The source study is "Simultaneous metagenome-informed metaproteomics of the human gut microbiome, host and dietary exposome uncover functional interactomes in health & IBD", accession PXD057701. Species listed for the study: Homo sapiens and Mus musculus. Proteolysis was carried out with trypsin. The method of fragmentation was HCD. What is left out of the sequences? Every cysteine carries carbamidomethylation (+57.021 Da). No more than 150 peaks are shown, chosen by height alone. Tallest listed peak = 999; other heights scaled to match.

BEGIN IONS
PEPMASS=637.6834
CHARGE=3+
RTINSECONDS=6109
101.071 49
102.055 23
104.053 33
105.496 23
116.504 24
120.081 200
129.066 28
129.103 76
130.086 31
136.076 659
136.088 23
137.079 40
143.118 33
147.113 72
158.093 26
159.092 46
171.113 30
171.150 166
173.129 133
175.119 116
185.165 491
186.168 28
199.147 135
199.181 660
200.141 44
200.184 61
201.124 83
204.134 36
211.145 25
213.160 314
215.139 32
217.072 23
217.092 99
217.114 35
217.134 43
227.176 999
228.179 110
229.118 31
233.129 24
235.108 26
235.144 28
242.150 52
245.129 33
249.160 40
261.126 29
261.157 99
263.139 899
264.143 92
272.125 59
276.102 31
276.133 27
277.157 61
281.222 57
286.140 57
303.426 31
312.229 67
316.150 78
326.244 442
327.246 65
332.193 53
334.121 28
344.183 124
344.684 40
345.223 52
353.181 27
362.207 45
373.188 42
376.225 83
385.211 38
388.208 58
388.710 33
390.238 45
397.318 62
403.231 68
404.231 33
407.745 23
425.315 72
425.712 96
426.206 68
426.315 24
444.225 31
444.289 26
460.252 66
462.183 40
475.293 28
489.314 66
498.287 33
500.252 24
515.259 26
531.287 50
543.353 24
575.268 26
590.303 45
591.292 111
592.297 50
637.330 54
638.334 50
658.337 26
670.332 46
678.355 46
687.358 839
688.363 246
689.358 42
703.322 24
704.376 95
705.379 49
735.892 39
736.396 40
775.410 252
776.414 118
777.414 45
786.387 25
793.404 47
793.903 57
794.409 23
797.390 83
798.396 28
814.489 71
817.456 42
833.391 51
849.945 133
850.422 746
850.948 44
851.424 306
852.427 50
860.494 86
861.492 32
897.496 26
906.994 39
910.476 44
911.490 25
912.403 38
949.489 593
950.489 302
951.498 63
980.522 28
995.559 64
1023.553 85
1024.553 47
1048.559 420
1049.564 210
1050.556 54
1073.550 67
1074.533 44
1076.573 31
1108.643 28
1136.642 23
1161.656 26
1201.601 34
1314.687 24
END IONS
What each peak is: no assignments
Peptide call: not identified
Observed mass: 1910.028 Da